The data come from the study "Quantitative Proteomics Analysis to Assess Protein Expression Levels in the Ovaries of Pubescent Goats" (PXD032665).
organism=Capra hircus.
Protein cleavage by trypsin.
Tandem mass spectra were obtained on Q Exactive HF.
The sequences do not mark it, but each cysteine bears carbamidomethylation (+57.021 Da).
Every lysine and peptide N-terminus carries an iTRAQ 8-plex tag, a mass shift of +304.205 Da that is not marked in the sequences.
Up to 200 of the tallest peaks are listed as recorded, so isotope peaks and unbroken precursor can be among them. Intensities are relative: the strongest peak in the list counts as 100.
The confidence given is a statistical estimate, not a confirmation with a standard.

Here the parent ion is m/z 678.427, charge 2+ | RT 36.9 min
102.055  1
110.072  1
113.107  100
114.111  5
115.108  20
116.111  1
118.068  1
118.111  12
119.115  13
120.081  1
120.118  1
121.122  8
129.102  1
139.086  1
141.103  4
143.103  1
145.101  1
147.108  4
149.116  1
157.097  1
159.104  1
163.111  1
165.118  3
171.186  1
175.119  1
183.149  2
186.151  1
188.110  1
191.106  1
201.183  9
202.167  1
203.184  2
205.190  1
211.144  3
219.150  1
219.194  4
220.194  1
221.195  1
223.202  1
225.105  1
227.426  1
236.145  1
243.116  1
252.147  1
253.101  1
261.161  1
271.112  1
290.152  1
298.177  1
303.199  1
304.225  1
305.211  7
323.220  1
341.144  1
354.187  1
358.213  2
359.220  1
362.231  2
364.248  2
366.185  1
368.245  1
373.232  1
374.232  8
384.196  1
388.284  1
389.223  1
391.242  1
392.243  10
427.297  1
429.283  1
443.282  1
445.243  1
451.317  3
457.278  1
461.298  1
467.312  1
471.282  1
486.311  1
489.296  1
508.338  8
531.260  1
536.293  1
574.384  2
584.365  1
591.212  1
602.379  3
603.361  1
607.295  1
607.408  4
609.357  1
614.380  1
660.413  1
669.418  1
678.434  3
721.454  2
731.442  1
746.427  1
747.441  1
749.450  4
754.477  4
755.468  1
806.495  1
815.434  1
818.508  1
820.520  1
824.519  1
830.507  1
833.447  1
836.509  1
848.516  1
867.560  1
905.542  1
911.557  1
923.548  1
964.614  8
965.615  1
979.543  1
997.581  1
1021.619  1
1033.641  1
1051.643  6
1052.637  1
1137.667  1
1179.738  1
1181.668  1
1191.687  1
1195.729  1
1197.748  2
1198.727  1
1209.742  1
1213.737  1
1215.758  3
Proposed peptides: {"SPLFVGK": "very strong"}
Modifications: only the fixed ones; Formula: C50[13C]14H106N14[15N]2O15; Matched intensity: 70%; Cleavages seen: 6 of 6; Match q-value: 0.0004; Neutral mass: 1354.839 Da; Residues the ladder does not order: none
Annotated peaks:
113.107 tag reporter
115.108 tag reporter
119.115 tag reporter
118.111 tag reporter
392.243 b1
121.122 tag reporter
508.338 y2
964.614 y6
305.211 intact tag
114.111 tag reporter
607.408 y3
754.477 y4
749.450 b4
451.317 y1
602.379 b3
358.213 internal PLF
721.454 a4
364.248 a1
574.384 a3
848.516 b5
867.560 y5
669.418 precursor-H2O++
905.542 b6
820.520 a5
965.615 y6 isotope
116.111 tag reporter
731.442 b4-H2O
830.507 b5-H2O
471.282 b2-H2O
457.278 internal PLFV
489.296 b2
461.298 a2
584.365 b3-H2O
120.118 tag reporter